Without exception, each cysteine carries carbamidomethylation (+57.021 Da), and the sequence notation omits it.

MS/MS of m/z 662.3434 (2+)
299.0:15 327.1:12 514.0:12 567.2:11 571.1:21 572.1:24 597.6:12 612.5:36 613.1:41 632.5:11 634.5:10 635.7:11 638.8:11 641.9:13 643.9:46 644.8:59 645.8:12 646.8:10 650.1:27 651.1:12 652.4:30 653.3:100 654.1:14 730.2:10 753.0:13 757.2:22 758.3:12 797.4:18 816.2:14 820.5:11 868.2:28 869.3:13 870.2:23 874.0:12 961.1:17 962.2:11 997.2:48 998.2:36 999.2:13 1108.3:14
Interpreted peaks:
- y5, 514.0
- y6 +G, 571.1
- y7 +W, 757.2
- y8 +L, 870.2
- y12^2, 613.1
- b6, 567.2
- precursor-18^2, 653.3
- y7+i, 758.3
Plausible peptides:
- VPAGELWGGNPAR - secure, 99%
Intensity explained: 28% | Neutral mass: 1322.672 Da

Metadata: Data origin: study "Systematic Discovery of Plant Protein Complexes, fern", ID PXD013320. Source species: Ceratopteris richardii. Experimental condition: run type: fraction series; material: frond extract; extract: native extract, size exclusion chromatography. The proteins underwent trypsin digestion. The instrument in this experiment was Orbitrap Fusion. Expect fragment mass errors of up to 0.5 m/z.